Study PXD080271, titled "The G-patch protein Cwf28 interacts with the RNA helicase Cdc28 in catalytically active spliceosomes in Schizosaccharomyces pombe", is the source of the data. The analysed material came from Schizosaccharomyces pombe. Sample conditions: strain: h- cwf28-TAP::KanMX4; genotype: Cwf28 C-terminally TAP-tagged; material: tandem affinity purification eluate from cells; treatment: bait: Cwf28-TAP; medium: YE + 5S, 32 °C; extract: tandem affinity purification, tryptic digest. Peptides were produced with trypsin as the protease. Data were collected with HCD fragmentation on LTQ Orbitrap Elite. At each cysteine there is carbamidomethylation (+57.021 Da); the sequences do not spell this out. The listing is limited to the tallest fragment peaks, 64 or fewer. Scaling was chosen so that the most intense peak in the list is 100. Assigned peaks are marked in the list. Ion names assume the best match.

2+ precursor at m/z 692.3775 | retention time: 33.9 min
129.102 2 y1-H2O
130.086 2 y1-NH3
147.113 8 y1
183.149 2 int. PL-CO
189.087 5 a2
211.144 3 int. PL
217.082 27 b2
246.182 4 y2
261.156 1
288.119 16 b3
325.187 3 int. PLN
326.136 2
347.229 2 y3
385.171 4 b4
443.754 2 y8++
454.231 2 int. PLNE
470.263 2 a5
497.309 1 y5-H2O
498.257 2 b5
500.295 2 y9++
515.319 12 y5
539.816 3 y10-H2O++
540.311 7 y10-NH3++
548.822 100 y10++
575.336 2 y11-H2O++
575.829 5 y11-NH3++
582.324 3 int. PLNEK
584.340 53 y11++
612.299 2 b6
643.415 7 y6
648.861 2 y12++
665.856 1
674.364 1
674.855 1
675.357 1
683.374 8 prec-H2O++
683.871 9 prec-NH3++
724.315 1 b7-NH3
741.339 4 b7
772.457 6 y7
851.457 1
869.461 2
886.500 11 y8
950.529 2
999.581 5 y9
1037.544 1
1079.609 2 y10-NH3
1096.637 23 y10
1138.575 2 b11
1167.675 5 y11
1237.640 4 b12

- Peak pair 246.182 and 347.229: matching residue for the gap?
  Between the peaks lies a gap of 101.047, matching threonine (T), for which the residue mass is 101.048.

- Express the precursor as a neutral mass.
  The calculation (m/z − 1.00728) × 2 returns 1382.740 Da.

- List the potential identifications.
  #1 SEAPLNEKPATVK [confident]

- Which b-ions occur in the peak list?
  b2, b3, b4, b5, b6, b7, b11 and b12.

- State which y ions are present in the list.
  y1, y2, y3, y5, y6, y7, y8, y9, y10, y11 and y12.